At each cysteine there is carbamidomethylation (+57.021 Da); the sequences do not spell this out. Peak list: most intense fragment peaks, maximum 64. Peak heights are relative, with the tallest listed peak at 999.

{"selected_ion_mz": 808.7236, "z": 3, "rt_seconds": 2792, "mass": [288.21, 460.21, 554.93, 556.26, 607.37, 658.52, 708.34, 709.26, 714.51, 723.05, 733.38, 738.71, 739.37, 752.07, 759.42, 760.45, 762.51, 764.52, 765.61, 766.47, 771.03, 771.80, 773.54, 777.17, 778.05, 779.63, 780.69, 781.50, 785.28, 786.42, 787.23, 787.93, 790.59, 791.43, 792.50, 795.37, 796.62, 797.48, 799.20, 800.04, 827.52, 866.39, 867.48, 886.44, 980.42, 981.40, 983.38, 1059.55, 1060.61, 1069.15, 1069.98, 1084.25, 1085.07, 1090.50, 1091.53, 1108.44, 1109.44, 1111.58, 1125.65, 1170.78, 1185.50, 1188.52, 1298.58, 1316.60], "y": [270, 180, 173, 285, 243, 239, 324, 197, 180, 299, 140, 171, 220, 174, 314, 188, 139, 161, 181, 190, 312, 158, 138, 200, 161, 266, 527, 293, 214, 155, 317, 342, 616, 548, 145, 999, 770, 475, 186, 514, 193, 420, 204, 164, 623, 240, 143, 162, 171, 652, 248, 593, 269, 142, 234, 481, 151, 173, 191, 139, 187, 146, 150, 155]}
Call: EKPSPSMFGELLQNASTM[Oxidation]GDLR
Chance of being right: 99%
Chemical formula: C102H166N28O36S2
Monoisotopic mass: 2423.1461 Da
Error: +1.2 ppm
Matched intensity: 41%
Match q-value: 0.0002
Stretches of unproven order: E1-K2, P3-E10, G19-D20
Annotated peaks: 288.21: y2; 460.21: y4; 554.93: y10 2+; 607.37: y5; 708.34: y6; 723.05: b13 2+; 739.37: b7-H2O; 771.03: b14-H2O 2+; 795.37: y7; 866.39: y8; 867.48: y8 iso1; 886.44: b8-H2O; 980.42: y9; 981.40: y9 iso1; 1069.15: b20 2+; 1084.25: y20 2+; 1090.50: b10; 1091.53: y10-NH3; 1108.44: y10; 1109.44: y10 iso1; 1125.65: b21 2+; 1316.60: b12

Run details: Sample details: run type: standard; material: synthetic tryptic peptide pool. The peptide ions were fragmented by CID; the mass spectrometer was Orbitrap Fusion ETD. Low-resolution MS/MS; allow 0.5 m/z on fragment masses. No biological sample was used; the peptides were synthesised.